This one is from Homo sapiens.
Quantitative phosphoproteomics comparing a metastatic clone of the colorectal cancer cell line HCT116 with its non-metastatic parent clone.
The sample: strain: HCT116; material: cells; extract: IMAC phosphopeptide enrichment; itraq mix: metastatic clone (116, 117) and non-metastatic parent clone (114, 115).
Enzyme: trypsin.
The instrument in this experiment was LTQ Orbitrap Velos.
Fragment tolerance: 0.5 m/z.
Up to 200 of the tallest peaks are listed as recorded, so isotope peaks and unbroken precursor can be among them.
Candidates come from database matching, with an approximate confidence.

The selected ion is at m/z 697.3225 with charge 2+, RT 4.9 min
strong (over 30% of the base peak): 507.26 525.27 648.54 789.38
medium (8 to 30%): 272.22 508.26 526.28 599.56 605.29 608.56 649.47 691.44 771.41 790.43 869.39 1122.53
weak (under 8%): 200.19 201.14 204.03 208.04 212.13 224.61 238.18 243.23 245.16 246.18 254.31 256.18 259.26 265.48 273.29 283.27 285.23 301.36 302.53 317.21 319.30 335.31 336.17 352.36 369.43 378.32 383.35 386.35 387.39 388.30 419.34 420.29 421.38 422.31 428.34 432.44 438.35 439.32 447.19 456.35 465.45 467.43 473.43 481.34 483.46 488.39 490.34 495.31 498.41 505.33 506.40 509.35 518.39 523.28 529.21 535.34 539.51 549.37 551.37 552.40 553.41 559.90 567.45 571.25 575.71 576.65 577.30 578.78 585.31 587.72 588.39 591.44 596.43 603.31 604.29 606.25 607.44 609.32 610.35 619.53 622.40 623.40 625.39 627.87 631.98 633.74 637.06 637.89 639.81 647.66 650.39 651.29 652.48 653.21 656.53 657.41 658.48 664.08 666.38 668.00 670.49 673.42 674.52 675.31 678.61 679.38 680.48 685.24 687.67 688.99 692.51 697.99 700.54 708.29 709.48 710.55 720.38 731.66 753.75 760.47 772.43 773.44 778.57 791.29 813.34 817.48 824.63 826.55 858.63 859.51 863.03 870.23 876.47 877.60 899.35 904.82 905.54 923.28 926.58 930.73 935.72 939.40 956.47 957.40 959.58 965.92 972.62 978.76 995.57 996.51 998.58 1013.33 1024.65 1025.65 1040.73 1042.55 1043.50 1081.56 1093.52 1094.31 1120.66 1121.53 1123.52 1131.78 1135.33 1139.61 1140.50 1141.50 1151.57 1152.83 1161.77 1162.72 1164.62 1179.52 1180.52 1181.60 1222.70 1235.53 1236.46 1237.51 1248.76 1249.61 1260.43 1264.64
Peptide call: (itraq4)-RHS(ph)PS(ph)PRPR
Confidence: 99%
Competing matches: nothing close
Modified residues: an iTRAQ 4-plex tag on the N-terminus, phosphorylation on S3 and phosphorylation on S5 | Formula: C49[13C]3H90N21[15N]O19P2 | Calculated mass: 1392.6299 Da | Error: +0.4 ppm | Cleavages seen: 5 of 8 | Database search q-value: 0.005 | Protein's organism: Homo sapiens | Precursor neutral mass: 1392.630 Da
Fragment matches: 272.22 -> y2 +PR, 525.27 -> y4 +PR, 789.38 -> y6 +PS(ph), 956.47 -> y7 +S(ph), 1093.52 -> y8 +H, 301.36 -> b1 +(itraq4)-R, 438.35 -> b2 +H, 605.29 -> b3 +S(ph), 869.39 -> b5 +PS(ph), 1122.53 -> b7 +PR, 691.44 -> y6-H3PO4, 995.57 -> y8-H3PO4, 507.26 -> b3-H3PO4, 604.29 -> b4-H3PO4, 771.41 -> b5-H3PO4, 648.54 -> precursor-H3PO4(2+), 439.32 -> b2+i, 508.26 -> b3-H3PO4+i, 526.28 -> y4+i, 606.25 -> b3+i, 790.43 -> y6+i, 870.23 -> b5+i, 957.40 -> y7+i, 996.51 -> y8-H3PO4+i, 1123.52 -> b7+i